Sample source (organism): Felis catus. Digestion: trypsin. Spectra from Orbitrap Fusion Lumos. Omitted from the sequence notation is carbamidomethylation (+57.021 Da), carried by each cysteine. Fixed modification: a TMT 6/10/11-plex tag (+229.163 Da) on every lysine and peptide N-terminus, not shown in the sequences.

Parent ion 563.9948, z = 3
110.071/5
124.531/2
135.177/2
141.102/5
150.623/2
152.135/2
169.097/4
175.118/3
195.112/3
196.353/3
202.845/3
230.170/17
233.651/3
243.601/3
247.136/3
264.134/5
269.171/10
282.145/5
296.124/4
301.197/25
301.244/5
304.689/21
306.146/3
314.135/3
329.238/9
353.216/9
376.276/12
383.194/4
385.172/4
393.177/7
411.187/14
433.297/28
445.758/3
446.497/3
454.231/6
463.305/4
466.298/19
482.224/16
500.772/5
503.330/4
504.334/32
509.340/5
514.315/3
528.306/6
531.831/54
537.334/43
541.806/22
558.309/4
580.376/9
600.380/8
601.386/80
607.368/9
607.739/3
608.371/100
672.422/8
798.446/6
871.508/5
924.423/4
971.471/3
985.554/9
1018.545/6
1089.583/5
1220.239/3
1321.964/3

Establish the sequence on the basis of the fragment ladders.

A precursor at m/z 563.9948 with charge 3+ means a neutral mass of 1688.963 Da.

y ladder, starting at 19.018 for water plus a proton, read from the C-terminus:
y1 376.276: +357.258 = K(+229.16)
y2 433.297: +57.021 = G
y3 504.334: +71.037 = A
y4 601.386: +97.052 = P
y5 672.422: +71.036 = A
y? 985.554: +313.132 = an unassigned stretch
Delta mass, final y ion to intact peptide (MH+): 704.42 = an unassigned stretch

b-ion ladder, read starting at the N-terminus, from a single proton (1.007):
b1 329.238: +328.231 = V with the terminal +229.16
b2 466.298: +137.060 = H
b3 537.334: +71.036 = A
b4 608.371: +71.037 = A
b? 1018.545: +410.174 = an unassigned stretch
b? 1089.583: +71.038 = A

Joining the ladders at b 608.371 and y 985.554: 97.05 = P

What the steps support is VHAAP[313.132]APAGK; they leave the rest open.

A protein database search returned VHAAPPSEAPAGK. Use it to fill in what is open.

The gap of 313.132 is PSE, calculated 313.127.
The whole peptide comes to 1688.962 Da, against 1688.963 measured.

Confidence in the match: very high
Fragment assignments:
m/z 110.071: Imm-H
m/z 141.102: AP-CO internal
m/z 169.097: AP internal
m/z 195.112: PP internal
m/z 230.170: cleaved tag
m/z 233.651: b2++
m/z 264.134: PPS-H2O internal
m/z 269.171: b3++
m/z 282.145: PPS internal
m/z 296.124: PSE-H2O internal
m/z 301.197: y4++
m/z 301.244: a1
m/z 304.689: b4++
m/z 314.135: PSE internal
m/z 329.238: b1
m/z 353.216: b5++
m/z 376.276: y1
m/z 385.172: PSEA internal
m/z 411.187: PPSE internal
m/z 433.297: y2
m/z 466.298: b2
m/z 482.224: PPSEA internal
m/z 500.772: b8-H2O++
m/z 504.334: y3
m/z 509.340: a3
m/z 537.334: b3
m/z 541.806: y9++
m/z 580.376: a4
m/z 601.386: y4
m/z 608.371: b4
m/z 672.422: y5
m/z 985.554: y8
m/z 1018.545: b8
m/z 1089.583: b9